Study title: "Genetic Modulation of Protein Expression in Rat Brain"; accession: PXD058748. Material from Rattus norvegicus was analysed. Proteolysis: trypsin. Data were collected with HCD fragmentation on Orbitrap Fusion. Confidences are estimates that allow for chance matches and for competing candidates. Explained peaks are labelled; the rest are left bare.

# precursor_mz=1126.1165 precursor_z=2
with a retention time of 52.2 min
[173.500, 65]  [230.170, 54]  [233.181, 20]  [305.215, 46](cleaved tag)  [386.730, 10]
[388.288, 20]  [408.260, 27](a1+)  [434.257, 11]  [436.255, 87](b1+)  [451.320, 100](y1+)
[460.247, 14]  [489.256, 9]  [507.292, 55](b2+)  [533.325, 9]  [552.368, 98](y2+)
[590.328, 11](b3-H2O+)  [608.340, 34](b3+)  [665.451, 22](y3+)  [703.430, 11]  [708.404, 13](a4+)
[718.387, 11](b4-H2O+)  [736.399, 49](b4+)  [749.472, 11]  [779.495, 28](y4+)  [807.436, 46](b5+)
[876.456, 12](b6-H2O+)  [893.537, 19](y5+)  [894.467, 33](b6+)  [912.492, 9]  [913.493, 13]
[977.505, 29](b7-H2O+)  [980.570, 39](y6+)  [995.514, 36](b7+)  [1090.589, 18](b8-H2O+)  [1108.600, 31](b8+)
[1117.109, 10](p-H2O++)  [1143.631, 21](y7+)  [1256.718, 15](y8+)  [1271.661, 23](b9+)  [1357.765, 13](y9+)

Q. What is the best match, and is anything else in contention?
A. (tmtpro)-MATQASTLYSNNITK(tmtpro)
Certainty: secure

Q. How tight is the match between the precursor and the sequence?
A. The m/z should be 1126.1160 in theory, so the error is +0.4 ppm.